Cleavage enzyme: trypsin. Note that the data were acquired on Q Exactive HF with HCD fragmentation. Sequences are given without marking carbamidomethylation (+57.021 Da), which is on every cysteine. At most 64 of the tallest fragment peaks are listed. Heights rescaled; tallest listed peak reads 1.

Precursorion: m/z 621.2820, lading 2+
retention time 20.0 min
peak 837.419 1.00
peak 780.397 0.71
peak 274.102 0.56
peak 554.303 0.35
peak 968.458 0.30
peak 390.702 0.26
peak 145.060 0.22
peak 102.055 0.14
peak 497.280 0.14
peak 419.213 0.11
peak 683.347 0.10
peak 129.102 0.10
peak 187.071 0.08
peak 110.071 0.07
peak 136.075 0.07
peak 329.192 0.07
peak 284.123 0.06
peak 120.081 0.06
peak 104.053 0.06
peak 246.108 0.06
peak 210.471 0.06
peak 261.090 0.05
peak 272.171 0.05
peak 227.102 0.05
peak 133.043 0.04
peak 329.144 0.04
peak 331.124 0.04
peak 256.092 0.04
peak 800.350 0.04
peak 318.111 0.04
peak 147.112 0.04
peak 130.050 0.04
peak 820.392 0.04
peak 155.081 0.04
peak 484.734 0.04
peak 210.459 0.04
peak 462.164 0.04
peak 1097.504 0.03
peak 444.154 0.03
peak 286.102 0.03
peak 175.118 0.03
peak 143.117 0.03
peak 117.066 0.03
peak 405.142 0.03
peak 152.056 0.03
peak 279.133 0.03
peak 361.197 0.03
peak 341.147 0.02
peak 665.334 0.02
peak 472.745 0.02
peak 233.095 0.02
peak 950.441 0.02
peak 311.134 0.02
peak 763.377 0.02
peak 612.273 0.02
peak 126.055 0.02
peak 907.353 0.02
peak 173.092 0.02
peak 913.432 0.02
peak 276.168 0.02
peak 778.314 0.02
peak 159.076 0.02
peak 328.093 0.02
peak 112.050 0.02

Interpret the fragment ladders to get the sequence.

A neutral mass of 1240.549 Da follows from the precursor at m/z 621.2820 with charge 2+.

The y ladder begins at 19.018 (water plus a proton) and is read from the C-terminus:
y1 175.118: +156.100 = R
y2 272.171: +97.053 = P
y3 329.192: +57.021 = G
y5 497.280: +168.088 = maybe A + P; order not shown
y6 554.303: +57.023 = G
y7 683.347: +129.044 = E
y8 780.397: +97.050 = P
y9 837.419: +57.022 = G
y10 968.458: +131.039 = M
y11 1097.504: +129.046 = E
Spacing between the final y ion and MH+: 144.05 = maybe G + S; order not shown

Take a proton (1.007) as the start and read the b series from the N-terminus:
b2 145.060: +144.053 = maybe G + S; order not shown
b3 274.102: +129.042 = E
b4 405.142: +131.040 = M
b5 462.164: +57.022 = G

The steps fix <144.053>EMGPEG<168.088>GPR, where a mass stands for residues that they leave open.

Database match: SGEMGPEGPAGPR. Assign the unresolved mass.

SG accounts for the 144.053 gap (calc. 144.053).
PA accounts for the 168.088 gap (calc. 168.090).
Peptide mass: 1240.551 Da (calculated).

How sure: 99%
Fragment annotation: y9 837.419, y8 780.397, b3 274.102, y6 554.303, y10 968.458, y8^2 390.702, b2 145.060, Imm-E 102.055, y5 497.280, y9^2 419.213, y7 683.347, internal GE 187.071, y3 329.192, internal GPE 284.123, Imm-M 104.053, a3 246.108, internal EM 261.090, y2 272.171, internal PE 227.102, b3-H2O 256.092, internal GEM 318.111, y9-NH3 820.392, internal GP 155.081, y10^2 484.734, b5 462.164, y11 1097.504, b5-H2O 444.154, y1 175.118, a2 117.066, b4 405.142, internal GPEG 341.147, y7-H2O 665.334, internal EM-CO 233.095, y10-H2O 950.441, y8-NH3 763.377, prec-H2O^2 612.273, internal GE-CO 159.076